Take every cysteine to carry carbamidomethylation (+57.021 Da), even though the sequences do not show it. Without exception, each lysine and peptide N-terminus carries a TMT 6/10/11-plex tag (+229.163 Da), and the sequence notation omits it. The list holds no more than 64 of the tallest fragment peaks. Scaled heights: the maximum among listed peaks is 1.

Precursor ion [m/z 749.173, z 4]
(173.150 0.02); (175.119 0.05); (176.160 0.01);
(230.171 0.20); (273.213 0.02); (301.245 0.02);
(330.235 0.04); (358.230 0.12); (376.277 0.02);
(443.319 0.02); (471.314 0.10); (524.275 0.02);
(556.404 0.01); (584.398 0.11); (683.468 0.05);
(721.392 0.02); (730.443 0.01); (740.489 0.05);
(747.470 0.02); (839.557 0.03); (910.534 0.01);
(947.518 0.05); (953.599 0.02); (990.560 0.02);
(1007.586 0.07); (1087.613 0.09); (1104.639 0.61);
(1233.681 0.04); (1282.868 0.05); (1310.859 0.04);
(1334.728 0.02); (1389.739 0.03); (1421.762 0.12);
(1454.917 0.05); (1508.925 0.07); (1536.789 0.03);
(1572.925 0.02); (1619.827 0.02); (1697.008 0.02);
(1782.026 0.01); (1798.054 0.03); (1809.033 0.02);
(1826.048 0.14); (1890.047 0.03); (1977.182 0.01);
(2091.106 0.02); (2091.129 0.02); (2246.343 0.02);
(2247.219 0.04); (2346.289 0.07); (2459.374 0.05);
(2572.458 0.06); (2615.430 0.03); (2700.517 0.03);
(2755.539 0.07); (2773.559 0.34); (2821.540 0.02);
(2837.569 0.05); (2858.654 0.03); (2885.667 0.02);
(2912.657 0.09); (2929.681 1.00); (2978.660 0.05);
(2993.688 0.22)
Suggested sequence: QLIVGVNKM[Oxidation]DSTEPPYSQKR
How sure: 0.99
Alternative assignments: nothing close
Modifications: oxidation on M9
Peak identities: 175.12 y1 | 230.17 whole tag | 330.24 a1 | 358.23 b1 | 443.32 a2 | 471.31 b2 | 556.40 a3 | 584.40 b3 | 683.47 b4 | 730.44 y4-NH3 | 740.49 b5 | 747.47 y4 | 839.56 b6 | 910.53 y5 | 953.60 b7 | 990.56 y6-NH3 | 1007.59 y6 | 1087.61 y7-NH3 | 1104.64 y7 | 1233.68 y8 | 1282.87 a8 | 1310.86 b8 | 1334.73 y9 | 1421.76 y10 | 1508.93 b10-CH4SO | 1536.79 y11 | 1572.93 b10 | 1619.83 y12-CH4SO | 1697.01 b12-CH4SO | 1826.05 b13-CH4SO | 1890.05 b13 | 2091.13 y14-CH4SO | 2247.22 b16 | 2346.29 y17-CH4SO | 2459.37 y18-CH4SO | 2572.46 y19-CH4SO | 2993.69 precursor

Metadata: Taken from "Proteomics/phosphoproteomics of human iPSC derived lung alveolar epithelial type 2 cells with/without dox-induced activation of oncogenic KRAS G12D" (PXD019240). The biological source of the sample is Homo sapiens. Digestion of the proteins employed trypsin. Run on Q Exactive HF-X. Note that fragments of known charge are reported as if singly charged.